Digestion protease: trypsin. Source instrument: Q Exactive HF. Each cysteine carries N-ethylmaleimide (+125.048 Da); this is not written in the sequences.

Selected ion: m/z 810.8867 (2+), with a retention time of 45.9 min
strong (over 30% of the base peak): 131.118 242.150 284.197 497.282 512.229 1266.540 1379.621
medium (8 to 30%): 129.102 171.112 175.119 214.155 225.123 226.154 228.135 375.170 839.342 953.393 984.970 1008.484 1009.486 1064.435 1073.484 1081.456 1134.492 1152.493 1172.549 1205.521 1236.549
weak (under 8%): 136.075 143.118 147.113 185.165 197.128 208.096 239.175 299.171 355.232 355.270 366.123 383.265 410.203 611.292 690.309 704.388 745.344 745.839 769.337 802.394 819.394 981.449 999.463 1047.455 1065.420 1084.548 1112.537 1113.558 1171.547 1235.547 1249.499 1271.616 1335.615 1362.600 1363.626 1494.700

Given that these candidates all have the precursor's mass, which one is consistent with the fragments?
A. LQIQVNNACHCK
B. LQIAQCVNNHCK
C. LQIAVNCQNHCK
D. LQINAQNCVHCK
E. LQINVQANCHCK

Option D, LQINAQNCVHCK. Match counts for b and y ions: 8 for A, 8 for B, 8 for C, 12 for D and 9 for E.

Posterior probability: 99%
Annotation:
  147.113 y1
  375.170 y2
  512.229 y3
  611.292 y4
  953.393 y6
  1081.456 y7
  1152.493 y8
  1266.540 y9
  1379.621 y10
  690.309 y10++
  242.150 b2
  355.232 b3
  129.102 y1-H2O
  1064.435 y7-NH3
  1249.499 y9-NH3
  1362.600 y10-NH3
  225.123 b2-NH3
  214.155 a2
  228.135 internal IN
  299.171 internal INA
  366.123 internal HC
Likely also present: VALVYGQM[Oxidation]NEPPGAR/2 at m/z 809.41, with b2 171.112, y1 175.119, b3 284.197, b4 383.265, y5 497.282, y11 1235.547